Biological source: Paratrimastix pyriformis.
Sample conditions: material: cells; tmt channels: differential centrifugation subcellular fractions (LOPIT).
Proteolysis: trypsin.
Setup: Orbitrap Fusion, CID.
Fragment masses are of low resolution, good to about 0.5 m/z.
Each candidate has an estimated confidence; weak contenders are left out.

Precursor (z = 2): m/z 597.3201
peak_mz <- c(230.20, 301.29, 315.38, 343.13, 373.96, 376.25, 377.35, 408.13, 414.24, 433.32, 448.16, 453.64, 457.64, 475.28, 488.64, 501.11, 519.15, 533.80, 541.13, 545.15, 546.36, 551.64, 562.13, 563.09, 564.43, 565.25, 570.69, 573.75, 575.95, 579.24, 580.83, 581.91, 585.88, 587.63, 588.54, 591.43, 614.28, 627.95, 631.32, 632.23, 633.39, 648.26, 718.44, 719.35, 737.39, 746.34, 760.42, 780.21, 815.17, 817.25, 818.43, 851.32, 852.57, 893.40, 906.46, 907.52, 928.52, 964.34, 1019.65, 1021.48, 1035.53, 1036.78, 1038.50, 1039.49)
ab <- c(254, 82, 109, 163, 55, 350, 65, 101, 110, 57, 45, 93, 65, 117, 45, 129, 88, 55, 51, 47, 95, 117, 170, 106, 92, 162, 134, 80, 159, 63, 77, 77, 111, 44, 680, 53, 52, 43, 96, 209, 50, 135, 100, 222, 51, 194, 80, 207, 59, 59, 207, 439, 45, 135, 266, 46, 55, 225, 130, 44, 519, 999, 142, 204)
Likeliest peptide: [+229.1629]-LASMNC[+57.0215]LR
Confidence: very high, 99%
PTMs: a TMT 6/10/11-plex tag on the N-terminus and carbamidomethylation on C6
Bonds covered: 6 of 7
Protein's organism: Paratrimastix pyriformis
Precursor neutral mass: 1192.626 Da
Residues the ladder does not order: L7-R8
Fragment annotation: {"588.54": "precursor-H2O++", "851.32": "y7", "906.46": "b6", "632.23": "b4", "780.21": "y6", "746.34": "b5", "562.13": "y4", "343.13": "b1", "501.11": "b3", "414.24": "b2", "614.28": "b4-H2O", "633.39": "b4 13C", "545.15": "y4-NH3", "907.52": "b6 13C", "448.16": "y3"}